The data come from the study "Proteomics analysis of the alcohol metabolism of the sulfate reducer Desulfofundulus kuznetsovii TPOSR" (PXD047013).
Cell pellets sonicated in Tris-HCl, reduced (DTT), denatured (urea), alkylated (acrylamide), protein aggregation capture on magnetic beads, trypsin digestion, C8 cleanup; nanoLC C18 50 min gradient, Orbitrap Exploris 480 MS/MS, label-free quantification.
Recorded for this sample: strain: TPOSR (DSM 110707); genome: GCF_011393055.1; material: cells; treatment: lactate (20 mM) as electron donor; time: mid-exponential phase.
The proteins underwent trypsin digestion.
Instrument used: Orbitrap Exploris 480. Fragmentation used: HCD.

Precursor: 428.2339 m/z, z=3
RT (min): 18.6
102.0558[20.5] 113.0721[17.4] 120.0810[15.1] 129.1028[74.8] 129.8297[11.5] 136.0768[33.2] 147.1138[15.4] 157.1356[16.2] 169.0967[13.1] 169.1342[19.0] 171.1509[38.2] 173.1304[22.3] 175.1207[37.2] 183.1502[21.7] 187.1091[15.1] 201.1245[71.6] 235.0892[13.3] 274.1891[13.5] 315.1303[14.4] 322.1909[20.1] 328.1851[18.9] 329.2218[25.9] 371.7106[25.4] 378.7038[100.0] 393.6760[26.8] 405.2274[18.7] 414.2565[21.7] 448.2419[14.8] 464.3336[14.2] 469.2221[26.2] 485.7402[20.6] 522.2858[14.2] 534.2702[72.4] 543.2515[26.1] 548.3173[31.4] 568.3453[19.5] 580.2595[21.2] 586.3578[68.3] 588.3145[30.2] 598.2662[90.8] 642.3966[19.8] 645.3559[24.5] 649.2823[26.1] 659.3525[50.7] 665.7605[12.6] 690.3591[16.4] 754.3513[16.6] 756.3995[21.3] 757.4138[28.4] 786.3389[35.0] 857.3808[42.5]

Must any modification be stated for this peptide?
Yes (oxidation on M9).

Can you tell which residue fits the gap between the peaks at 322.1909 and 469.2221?
That is a gap of 147.0312, so it matches methionine (M) with oxidation (residue mass 147.0354).

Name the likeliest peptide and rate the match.
KTVVTGVEM[Oxidation]FR
ID confidence: almost certain

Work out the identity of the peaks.
mz,ion
175.12,y1
322.19,y2
469.22,y3
598.27,y4
754.35,y6
329.22,b3
586.36,b6
405.23,y3-64
534.27,y4-64
580.26,y4-18
690.36,y6-64
568.35,b6-18
102.06,E immonium
120.08,F immonium